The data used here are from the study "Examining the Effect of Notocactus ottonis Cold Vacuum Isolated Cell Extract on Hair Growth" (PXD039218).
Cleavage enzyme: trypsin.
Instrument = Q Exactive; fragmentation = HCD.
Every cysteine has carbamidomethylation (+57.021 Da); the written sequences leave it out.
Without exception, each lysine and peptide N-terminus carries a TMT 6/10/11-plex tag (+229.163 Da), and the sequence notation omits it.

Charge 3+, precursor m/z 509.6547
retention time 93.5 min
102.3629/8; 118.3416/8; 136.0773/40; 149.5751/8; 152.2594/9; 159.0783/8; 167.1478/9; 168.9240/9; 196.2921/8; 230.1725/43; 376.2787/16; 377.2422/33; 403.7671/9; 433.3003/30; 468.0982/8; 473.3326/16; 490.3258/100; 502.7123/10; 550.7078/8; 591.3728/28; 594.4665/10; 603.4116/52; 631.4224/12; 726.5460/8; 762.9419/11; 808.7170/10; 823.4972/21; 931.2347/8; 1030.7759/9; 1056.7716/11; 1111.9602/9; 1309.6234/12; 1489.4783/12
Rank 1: FLLYGLTGGK
Estimated probability: 99%
Elemental formula: C68[13C]8H121N13[15N]2O17
Error: +9.7 ppm
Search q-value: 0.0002
Precursor neutral mass: 1525.942 Da
Residues the ladder does not order: Y4-G5, T7-G8
Assignments:
136.0773 imm Y
159.0783 internal TG
230.1725 cleaved tag
376.2787 y1
377.2422 b1
433.3003 y2
490.3258 b2
591.3728 y4
603.4116 b3
823.4972 b5